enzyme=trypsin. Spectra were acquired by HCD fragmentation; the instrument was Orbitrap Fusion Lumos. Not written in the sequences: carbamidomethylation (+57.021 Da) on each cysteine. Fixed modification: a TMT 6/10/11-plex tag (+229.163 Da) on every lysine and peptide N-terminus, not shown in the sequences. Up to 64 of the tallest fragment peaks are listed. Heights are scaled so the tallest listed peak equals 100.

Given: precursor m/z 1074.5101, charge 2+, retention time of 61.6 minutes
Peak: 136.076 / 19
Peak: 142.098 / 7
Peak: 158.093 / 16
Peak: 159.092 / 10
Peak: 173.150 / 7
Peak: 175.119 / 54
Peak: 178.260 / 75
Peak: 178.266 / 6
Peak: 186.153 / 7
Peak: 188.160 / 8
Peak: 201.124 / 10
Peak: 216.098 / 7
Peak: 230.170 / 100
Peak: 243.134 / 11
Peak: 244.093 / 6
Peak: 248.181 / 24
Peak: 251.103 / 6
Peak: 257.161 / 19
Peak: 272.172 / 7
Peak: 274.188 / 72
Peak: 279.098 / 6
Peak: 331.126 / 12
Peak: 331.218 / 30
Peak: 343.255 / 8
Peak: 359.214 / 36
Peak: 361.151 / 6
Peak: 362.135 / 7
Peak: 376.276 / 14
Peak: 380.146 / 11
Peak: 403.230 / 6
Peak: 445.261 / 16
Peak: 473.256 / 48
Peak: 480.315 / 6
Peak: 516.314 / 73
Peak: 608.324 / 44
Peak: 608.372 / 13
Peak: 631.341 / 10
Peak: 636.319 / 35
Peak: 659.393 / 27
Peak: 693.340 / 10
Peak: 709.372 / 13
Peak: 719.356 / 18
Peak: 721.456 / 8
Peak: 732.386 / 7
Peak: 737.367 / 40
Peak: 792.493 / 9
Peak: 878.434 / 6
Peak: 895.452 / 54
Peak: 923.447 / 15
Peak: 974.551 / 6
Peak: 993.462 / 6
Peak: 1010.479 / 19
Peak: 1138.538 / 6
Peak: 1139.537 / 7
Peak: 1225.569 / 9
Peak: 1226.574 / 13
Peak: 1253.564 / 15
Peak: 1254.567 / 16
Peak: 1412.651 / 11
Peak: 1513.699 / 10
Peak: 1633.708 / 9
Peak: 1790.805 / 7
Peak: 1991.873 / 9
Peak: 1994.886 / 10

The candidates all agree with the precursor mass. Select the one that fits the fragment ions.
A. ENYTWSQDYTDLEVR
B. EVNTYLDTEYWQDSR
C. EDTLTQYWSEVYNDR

The peptide is ENYTWSQDYTDLEVR (A). Matching b and y ions: 16 for A, 2 for B and 2 for C.

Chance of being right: 99%
Peak annotations:
| m/z | ion |
|---|---|
| 230.170 | whole tag |
| 516.314 | y4 |
| 274.188 | y2 |
| 895.452 | y7 |
| 175.119 | y1 |
| 473.256 | b2 |
| 608.324 | a3 |
| 737.367 | b4 |
| 359.214 | b1 |
| 636.319 | b3 |
| 331.218 | a1 |
| 136.076 | immonium Y |
| 1010.479 | b6 |
| 257.161 | y2-NH3 |
| 719.356 | b4-H2O |
| 1254.567 | b8 13C |
| 158.093 | y1-NH3 |
| 445.261 | a2 |
| 923.447 | b5 |
| 1253.564 | b8 |
| 709.372 | a4 |
| 1226.574 | y10 13C |
| 331.126 | SQD internal |
| 243.134 | LE internal |
| 380.146 | DYT internal |
| 159.092 | immonium W |
| 631.341 | y5 |
| 1225.569 | y10 |
| 216.098 | SQ internal |
| 1139.537 | b7 13C |
| 732.386 | y6 |
| 362.135 | DYT-H2O internal |
| 251.103 | DY-CO internal |
| 403.230 | y3 |
| 1138.538 | b7 |
| 244.093 | QD internal |
| 279.098 | DY internal |